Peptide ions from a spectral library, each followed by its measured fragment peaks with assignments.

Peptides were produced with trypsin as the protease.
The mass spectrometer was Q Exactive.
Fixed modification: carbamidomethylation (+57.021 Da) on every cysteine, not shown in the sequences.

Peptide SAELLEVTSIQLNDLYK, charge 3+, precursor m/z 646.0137
mz 101.07 | intensity 107 | id imm Q
mz 102.55 | intensity 39
mz 120.08 | intensity 488
mz 126.46 | intensity 87
mz 129.10 | intensity 322 | id y1-H2O
mz 130.09 | intensity 86 | id y1-NH3
mz 136.08 | intensity 587 | id imm Y
mz 147.11 | intensity 531 | id y1
mz 159.08 | intensity 657 | id b2
mz 168.04 | intensity 86
mz 173.13 | intensity 212 | id int(VT-CO)
mz 179.38 | intensity 92
mz 183.11 | intensity 113 | id int(VT-H2O)
mz 185.16 | intensity 99
mz 199.18 | intensity 214 | id int(LL-CO)
mz 201.12 | intensity 131 | id int(VT)
mz 203.10 | intensity 446
mz 215.14 | intensity 446 | id int(EL-CO)
mz 225.12 | intensity 167 | id int(EL-H2O)
mz 227.18 | intensity 96 | id int(LL)
mz 228.13 | intensity 108 | id int(LN)
mz 242.15 | intensity 172 | id int(IQ)
mz 243.13 | intensity 655 | id int(EL)
mz 261.15 | intensity 999
mz 288.12 | intensity 410 | id b3
mz 307.78 | intensity 100
mz 310.18 | intensity 339 | id y2
mz 343.16 | intensity 455 | id int(LND)
mz 383.19 | intensity 142 | id b4-H2O
mz 401.20 | intensity 149 | id b4
mz 425.72 | intensity 110
mz 454.19 | intensity 283
mz 576.73 | intensity 126
mz 652.32 | intensity 386 | id y5
mz 765.41 | intensity 408 | id y6
mz 876.44 | intensity 452 | id y7-NH3
mz 1093.58 | intensity 167 | id y9
Confidence in the match: 99%